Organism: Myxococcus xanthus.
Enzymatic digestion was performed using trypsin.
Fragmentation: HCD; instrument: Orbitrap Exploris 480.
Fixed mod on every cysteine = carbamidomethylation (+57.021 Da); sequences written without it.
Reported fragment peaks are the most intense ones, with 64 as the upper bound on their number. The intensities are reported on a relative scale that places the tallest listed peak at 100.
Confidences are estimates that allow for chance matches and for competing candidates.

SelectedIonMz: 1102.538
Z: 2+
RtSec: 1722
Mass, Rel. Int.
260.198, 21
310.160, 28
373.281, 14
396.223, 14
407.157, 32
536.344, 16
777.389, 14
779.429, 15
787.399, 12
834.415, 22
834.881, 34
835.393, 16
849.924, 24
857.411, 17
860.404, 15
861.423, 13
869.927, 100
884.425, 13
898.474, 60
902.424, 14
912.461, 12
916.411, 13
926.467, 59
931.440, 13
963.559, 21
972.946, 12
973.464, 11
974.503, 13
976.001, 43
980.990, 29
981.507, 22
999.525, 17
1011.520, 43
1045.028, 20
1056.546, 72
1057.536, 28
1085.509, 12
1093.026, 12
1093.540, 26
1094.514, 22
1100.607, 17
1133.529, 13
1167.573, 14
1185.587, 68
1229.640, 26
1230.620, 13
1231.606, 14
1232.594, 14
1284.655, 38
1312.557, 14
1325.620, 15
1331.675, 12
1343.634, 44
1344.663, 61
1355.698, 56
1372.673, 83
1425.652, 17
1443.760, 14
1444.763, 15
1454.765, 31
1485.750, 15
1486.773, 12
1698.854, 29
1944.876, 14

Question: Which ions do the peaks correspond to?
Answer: y2 at 260.20 | y3 at 373.28 | y4 at 536.34 | y6 at 779.43 | y8 at 963.56 | y9 at 1100.61 | y10 at 1229.64 | y11 at 1344.66 | y12 at 1698.85 | y12++ at 849.92 | y14++ at 980.99 | y15++ at 1045.03 | b3 at 407.16 | b5 at 860.40 | b9 at 1312.56 | b10 at 1425.65 | b12++ at 834.88 | b13++ at 916.41 | b14 at 1944.88 | b14++ at 972.95 | p-H2O++ at 1093.54

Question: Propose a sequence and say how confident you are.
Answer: DQYVK[+226.0776]DEHALNEYLLK - 0.90

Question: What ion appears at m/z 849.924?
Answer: It is y12++ at m/z 849.924: the last 12 residues (KDEHALNEYLLK), charge 2+.

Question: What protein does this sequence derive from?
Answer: DNA gyrase subunit B (gyrB, O33367), residues 554 to 569.

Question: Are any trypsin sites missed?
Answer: Zero missed sites.

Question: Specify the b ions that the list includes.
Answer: b3, b5, b9, b10, b12, b13 and b14.